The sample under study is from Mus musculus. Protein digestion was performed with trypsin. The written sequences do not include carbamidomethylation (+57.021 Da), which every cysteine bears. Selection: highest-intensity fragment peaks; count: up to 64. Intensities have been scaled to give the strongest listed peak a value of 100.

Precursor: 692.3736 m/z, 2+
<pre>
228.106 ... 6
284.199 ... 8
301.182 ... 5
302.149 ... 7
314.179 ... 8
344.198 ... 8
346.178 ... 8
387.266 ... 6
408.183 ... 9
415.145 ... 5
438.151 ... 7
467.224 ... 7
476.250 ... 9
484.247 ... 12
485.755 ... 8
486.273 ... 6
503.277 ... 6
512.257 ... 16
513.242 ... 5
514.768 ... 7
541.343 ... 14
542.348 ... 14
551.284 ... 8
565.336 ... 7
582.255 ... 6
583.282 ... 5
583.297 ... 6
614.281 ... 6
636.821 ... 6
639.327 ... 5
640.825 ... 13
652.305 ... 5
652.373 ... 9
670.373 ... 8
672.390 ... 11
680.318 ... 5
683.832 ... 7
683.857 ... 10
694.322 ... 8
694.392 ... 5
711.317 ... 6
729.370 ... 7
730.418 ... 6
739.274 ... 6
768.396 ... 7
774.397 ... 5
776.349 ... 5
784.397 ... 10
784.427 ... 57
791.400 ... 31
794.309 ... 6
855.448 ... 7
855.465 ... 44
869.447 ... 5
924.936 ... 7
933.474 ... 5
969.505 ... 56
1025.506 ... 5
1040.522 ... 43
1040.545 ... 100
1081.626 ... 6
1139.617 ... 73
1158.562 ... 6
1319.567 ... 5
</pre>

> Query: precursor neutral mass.
It comes to 1382.733 Da, via (m/z − 1.00728) × 2.

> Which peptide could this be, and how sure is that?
{"IMVANANEPGVLR": 0.99}

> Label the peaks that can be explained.
  1040.545 y10
  1139.617 y11
  784.427 y7
  969.505 y9
  855.465 y8
  541.343 y5
  683.857 parent-NH3²⁺
  476.250 y9-H2O²⁺
  652.373 y6-H2O
  344.198 b3
  302.149 int. MVA
  387.266 y3

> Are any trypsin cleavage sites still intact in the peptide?
There are none.

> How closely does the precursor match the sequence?
Compared with the calculated m/z (692.3743), the error amounts to -1.0 ppm.

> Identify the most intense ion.
m/z 1040.545: y10, the last 10 residues (ANANEPGVLR), charge 1+.